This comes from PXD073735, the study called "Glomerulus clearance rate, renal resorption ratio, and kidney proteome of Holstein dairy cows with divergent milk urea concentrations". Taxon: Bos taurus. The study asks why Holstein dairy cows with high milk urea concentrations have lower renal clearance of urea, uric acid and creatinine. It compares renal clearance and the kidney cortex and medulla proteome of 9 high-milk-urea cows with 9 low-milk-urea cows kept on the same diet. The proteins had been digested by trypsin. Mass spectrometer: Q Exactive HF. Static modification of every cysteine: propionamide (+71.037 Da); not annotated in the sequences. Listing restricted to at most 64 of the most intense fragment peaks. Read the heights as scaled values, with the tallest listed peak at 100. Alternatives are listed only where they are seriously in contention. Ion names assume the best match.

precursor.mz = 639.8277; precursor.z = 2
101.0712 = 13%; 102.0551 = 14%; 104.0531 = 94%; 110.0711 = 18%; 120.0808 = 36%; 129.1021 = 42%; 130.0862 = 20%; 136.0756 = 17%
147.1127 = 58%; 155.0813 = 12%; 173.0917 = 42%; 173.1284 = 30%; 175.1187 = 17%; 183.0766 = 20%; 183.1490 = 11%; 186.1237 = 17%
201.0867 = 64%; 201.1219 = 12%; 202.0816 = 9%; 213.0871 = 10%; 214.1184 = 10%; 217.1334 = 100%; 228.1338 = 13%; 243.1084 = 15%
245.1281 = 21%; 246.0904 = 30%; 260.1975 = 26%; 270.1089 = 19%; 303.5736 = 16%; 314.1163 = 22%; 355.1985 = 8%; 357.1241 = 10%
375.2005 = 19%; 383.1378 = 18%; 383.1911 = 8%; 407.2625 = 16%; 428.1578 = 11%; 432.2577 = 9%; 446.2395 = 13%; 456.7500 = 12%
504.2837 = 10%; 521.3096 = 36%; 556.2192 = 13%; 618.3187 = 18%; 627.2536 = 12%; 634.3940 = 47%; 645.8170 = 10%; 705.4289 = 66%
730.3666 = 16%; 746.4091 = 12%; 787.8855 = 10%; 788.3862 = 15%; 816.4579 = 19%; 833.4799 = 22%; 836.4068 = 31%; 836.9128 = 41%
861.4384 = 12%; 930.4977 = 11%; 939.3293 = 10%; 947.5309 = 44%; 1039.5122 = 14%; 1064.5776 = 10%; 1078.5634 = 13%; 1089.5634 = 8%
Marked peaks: 101.0712 -> immonium Q; 102.0551 -> a1; 104.0531 -> immonium M; 120.0808 -> immonium F; 129.1021 -> y1-H2O; 130.0862 -> y1-NH3; 147.1127 -> y1; 173.0917 -> a2; 183.0766 -> b2-H2O; 201.0867 -> b2; 228.1338 -> int LN; 243.1084 -> int NQ; 246.0904 -> int MN; 260.1975 -> y2; 314.1163 -> b3-H2O; 375.2005 -> int LNF; 407.2625 -> y3; 428.1578 -> b4-H2O; 446.2395 -> int ALNF; 504.2837 -> y4-NH3; 521.3096 -> y4; 556.2192 -> b5-H2O; 627.2536 -> b6-H2O; 634.3940 -> y5; 705.4289 -> y6; 816.4579 -> y7-NH3; 833.4799 -> y7; 930.4977 -> y8-NH3; 947.5309 -> y8; 1078.5634 -> y9
Possible peptides:
#1 EAMNQALNFIK, probability 99%
Modifications: none
Calculated mass: 1277.6438 Da
Bonds covered: 9 of 10
Protein match: Villin-1 (VIL1, Q3SZP7)
Residues: 310-320
Measured neutral mass: 1277.641 Da